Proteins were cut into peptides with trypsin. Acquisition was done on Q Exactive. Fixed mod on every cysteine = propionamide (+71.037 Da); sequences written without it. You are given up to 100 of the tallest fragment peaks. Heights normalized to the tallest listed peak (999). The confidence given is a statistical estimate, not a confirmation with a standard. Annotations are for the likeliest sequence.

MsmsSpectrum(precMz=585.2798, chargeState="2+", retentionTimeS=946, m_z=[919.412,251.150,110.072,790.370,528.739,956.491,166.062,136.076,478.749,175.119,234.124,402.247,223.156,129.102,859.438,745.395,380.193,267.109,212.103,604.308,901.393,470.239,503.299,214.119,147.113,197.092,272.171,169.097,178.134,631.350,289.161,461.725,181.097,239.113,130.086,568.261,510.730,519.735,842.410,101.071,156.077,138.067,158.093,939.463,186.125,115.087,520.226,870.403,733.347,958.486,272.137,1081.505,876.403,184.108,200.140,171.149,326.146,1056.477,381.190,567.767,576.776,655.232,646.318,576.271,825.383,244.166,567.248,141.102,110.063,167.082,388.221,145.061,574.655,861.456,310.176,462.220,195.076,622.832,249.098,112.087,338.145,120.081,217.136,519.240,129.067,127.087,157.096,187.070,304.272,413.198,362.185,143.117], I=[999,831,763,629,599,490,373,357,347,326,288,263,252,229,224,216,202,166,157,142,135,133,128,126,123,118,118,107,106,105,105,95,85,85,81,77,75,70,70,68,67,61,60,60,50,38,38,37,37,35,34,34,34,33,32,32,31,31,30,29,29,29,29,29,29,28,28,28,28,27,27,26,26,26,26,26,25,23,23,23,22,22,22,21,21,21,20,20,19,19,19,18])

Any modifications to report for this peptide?
Nope.

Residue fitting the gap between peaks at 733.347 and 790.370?
A gap of 57.023 fits glycine (G), residue mass 57.021.

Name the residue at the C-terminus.
Arginine (R).

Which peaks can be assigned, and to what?
110.072 is immonium H; 112.087 is immonium R-NH3; 158.093 is y1-NH3; 175.119 is y1; 187.070 is int. EG; 223.156 is a2; 239.113 is int. HE-CO; 249.098 is int. HE-H2O; 251.150 is b2; 267.109 is int. HE; 272.137 is y2-NH3; 289.161 is y2; 362.185 is b3-H2O; 380.193 is b3; 402.247 is y3; 519.735 is y9-H2O++; 520.226 is y9-NH3++; 528.739 is y9++; 576.271 is p-H2O++; 576.776 is p-H2O++ isotope; 604.308 is y5; 733.347 is y6; 790.370 is y7; 919.412 is y8; 1056.477 is y9

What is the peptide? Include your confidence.
LHEGESDLNR
Confidence: 99%

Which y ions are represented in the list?
y1, y2, y3, y5, y6, y7, y8 and y9.

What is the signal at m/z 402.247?
The identity of the m/z 402.247 peak is y3: the last 3 residues (LNR), charge 1+.